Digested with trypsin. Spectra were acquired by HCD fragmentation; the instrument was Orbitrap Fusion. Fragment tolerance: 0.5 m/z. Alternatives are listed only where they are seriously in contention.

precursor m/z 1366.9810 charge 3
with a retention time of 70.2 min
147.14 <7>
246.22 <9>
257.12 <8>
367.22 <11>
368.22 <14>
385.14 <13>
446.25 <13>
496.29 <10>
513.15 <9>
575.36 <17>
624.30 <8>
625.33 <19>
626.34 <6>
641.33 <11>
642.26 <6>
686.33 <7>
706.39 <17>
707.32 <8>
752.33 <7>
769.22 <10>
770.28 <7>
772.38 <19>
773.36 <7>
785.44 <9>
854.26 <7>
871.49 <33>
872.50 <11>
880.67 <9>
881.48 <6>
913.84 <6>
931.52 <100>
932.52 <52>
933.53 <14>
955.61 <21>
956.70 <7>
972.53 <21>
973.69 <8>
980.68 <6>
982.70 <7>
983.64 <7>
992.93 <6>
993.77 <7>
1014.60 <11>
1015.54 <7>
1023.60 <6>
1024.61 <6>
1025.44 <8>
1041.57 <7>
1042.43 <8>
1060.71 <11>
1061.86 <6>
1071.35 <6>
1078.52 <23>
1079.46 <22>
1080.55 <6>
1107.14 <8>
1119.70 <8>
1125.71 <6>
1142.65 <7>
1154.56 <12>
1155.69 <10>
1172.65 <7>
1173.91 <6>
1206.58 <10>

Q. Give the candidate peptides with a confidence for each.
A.
1. TQHEEFVTSLAQQQQQQQQQQQQLQM(+15.99)PQMEAEVK 99%

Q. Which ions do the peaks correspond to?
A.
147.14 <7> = y1
246.22 <9> = y2
257.12 <8> = ?
367.22 <11> = b3
368.22 <14> = ?
385.14 <13> = ?
446.25 <13> = y4
496.29 <10> = b4
513.15 <9> = ?
575.36 <17> = y5
624.30 <8> = ?
625.33 <19> = b5
626.34 <6> = b5+i
641.33 <11> = ?
642.26 <6> = ?
686.33 <7> = ?
706.39 <17> = y6
707.32 <8> = y6+i
752.33 <7> = ?
769.22 <10> = ?
770.28 <7> = ?
772.38 <19> = b6
773.36 <7> = b6+i
785.44 <9> = ?
854.26 <7> = ?
871.49 <33> = b7
872.50 <11> = b7+i
880.67 <9> = ?
881.48 <6> = ?
913.84 <6> = ?
931.52 <100> = y8
932.52 <52> = y8+i
933.53 <14> = ?
955.61 <21> = ?
956.70 <7> = ?
972.53 <21> = b8
973.69 <8> = b8+i
980.68 <6> = y16²⁺
982.70 <7> = ?
983.64 <7> = ?
992.93 <6> = ?
993.77 <7> = ?
1014.60 <11> = ?
1015.54 <7> = ?
1023.60 <6> = ?
1024.61 <6> = ?
1025.44 <8> = ?
1041.57 <7> = b9-H2O
1042.43 <8> = b9-NH3
1060.71 <11> = ?
1061.86 <6> = ?
1071.35 <6> = ?
1078.52 <23> = y9
1079.46 <22> = ?
1080.55 <6> = ?
1107.14 <8> = ?
1119.70 <8> = ?
1125.71 <6> = b19-H2O²⁺
1142.65 <7> = ?
1154.56 <12> = b10-H2O
1155.69 <10> = b10-H2O+i
1172.65 <7> = ?
1173.91 <6> = ?
1206.58 <10> = y10

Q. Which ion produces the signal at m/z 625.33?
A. It is b5 at m/z 625.33: the first 5 residues (TQHEE), charge 1+.